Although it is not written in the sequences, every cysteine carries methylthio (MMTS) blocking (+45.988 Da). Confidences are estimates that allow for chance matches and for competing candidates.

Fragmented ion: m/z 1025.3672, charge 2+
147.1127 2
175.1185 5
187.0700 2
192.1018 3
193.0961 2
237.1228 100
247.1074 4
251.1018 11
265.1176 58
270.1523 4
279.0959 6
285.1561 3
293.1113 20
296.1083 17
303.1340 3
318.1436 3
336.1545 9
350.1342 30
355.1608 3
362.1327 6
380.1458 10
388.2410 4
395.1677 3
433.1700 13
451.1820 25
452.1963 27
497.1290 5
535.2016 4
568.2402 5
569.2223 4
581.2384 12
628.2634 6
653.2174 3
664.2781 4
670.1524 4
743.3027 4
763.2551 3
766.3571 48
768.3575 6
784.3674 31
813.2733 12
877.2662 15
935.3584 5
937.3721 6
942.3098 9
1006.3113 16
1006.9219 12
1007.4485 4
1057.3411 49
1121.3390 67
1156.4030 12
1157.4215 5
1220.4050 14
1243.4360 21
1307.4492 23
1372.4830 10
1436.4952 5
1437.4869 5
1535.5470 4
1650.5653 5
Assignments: y1 (147.1127); internal AD (187.0700); a2 (237.1228); b2-H2O (247.1074); internal DY-CO (251.1018); b2 (265.1176); internal DY (279.0959); internal YE (293.1113); y2 (296.1083); b3-H2O (318.1436); b3 (336.1545); internal YAD (350.1342); internal YES-H2O (362.1327); internal YES (380.1458); b4-H2O (433.1700); b4 (451.1820); y4 (452.1963); y5 (581.2384); y6-CH4SO (664.2781); y7-CH4SO (813.2733); y7 (877.2662); y8-CH4SO (942.3098); y8 (1006.3113); y9-CH4SO (1057.3411); y9 (1121.3390); y10-CH4SO (1156.4030); y10 (1220.4050); y11-CH4SO (1243.4360); y11 (1307.4492); y12-CH4SO (1372.4830); y12 (1436.4952); y12 M+1 (1437.4869); y13-CH4SO (1535.5470); y14-CH4SO (1650.5653)
Match: TYADYESVN(deam)ECM(ox)EGVCK [99%]
Chemical formula: C82H124N18O33S5; Monoisotopic mass: 2048.7182 Da; From protein: Enhancer of rudimentary homolog (ERH, P84090)

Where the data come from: The sample was prepared from Homo sapiens. Sample conditions: strain: HEK293T; material: cells (anti-FLAG immunoprecipitate); time: 48 h after transfection; extract: glycine eluate, trypsin digest. For digestion, trypsin was used. Acquisition: HCD on Q Exactive.